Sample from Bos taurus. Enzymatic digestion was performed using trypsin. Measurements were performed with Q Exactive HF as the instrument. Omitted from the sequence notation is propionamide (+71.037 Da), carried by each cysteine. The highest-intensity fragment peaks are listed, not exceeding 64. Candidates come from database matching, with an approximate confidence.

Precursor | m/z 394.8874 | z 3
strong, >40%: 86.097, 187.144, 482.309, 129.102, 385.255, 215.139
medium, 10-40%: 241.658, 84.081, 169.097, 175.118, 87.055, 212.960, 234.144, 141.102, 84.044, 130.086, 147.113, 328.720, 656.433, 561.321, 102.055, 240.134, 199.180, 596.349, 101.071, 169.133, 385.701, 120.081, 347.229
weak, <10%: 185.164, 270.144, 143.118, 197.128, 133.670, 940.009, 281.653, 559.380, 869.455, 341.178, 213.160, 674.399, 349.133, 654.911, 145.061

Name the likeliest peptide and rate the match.
TLVGSENPPLR (confidence 99%)

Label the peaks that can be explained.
[(86.097, "L/I immonium"), (187.144, "a2"), (482.309, "y4"), (385.255, "y3"), (215.139, "b2"), (241.658, "y4²⁺"), (175.118, "y1"), (87.055, "N immonium"), (84.044, "E-H2O immonium"), (102.055, "E immonium"), (596.349, "y5"), (185.164, "int. LV-CO"), (197.128, "b2-H2O"), (869.455, "y8"), (213.160, "int. LV"), (145.061, "int. GS")]

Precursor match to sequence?
The computed m/z is 394.8874; the error is therefore -0.1 ppm.

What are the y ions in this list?
y1, y3, y4, y5 and y8.